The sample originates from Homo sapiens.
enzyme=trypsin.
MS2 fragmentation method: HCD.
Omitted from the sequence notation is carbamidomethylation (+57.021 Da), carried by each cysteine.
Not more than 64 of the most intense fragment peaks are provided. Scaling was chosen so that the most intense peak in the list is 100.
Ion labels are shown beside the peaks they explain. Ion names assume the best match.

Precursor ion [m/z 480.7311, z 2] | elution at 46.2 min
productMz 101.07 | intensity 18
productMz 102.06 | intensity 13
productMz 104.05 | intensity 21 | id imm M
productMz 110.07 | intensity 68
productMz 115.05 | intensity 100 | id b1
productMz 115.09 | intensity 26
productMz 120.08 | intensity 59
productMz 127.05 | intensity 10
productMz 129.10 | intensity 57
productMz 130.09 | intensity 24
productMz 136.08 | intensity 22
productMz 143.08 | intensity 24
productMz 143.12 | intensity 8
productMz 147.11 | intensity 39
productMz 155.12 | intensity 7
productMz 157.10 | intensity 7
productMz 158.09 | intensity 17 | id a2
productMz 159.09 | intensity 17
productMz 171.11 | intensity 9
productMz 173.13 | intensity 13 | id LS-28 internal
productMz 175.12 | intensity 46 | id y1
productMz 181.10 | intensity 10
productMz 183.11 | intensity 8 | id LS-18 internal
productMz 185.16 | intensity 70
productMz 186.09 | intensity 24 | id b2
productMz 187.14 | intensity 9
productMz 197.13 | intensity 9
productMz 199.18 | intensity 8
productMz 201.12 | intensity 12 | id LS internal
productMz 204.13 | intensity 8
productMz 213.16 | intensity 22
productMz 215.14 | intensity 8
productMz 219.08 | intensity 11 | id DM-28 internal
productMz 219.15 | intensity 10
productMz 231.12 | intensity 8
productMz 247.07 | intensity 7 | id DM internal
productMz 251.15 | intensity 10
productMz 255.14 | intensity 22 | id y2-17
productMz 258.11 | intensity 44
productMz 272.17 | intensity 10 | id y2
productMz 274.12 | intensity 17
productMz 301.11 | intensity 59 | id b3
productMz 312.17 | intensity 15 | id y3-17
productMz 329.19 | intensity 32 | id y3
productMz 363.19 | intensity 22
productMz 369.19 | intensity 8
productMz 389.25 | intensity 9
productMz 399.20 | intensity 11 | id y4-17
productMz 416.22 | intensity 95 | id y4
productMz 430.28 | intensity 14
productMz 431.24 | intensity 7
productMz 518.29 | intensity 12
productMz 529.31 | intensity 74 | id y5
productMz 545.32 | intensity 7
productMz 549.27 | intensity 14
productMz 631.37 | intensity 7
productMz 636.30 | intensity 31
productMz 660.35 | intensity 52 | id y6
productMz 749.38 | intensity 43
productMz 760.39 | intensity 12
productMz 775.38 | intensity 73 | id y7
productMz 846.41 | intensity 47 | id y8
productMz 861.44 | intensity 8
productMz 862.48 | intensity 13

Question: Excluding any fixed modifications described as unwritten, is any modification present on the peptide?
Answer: Yes, it bears carbamylation on the N-terminus.

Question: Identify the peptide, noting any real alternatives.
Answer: (+43.01)-AADMLSGPR (confidence 99%)

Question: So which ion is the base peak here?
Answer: m/z 115.05 corresponds to b1, i.e. the first residue (A), charge 1+.

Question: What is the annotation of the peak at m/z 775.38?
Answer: m/z 775.38 represents y7, namely the last 7 residues (DMLSGPR), charge 1+.

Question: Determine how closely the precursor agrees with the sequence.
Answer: -1.9 ppm, based on a calculated m/z of 480.7320.

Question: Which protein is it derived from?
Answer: Delta-1-pyrroline-5-carboxylate dehydrogenase, mitochondrial (ALDH4A1, P30038), residues 131 to 139.